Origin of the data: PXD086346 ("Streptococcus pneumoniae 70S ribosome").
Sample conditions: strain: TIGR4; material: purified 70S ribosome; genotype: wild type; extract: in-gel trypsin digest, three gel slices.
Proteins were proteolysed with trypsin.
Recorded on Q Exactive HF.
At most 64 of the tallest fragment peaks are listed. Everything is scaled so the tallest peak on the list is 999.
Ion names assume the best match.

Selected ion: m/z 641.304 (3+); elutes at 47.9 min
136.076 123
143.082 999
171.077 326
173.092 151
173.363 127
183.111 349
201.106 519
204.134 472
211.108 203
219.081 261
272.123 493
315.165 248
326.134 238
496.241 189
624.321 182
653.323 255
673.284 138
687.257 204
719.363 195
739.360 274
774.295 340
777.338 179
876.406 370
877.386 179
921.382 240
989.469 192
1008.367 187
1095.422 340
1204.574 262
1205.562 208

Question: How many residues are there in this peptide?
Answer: 17 residues in total.

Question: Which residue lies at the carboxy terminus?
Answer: K = lysine.

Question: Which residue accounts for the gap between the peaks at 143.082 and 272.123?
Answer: Measured gap 129.041 versus residue mass 129.043: a match to glutamate (E).

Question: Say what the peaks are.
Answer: 204.134 y2; 496.241 y4; 739.360 y6; 876.406 y7; 1204.574 y10; 653.323 y11++; 143.082 b2; 272.123 b3; 315.165 y3-H2O; 136.076 immonium Y

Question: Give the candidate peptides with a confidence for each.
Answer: AAEVDMTSQLHDKYEGK
Probability correct: 0.99

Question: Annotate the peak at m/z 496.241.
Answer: At m/z 496.241: y4, corresponding to the last 4 residues (YEGK), charge 1+.

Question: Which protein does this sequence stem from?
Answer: Penicillin-binding protein 2a (pbp2a, Q8DNB6), residues 284 to 300.

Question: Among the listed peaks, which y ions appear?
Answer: y2, y4, y6, y7, y10 and y11.

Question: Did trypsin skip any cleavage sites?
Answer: Missed after K13; count 1.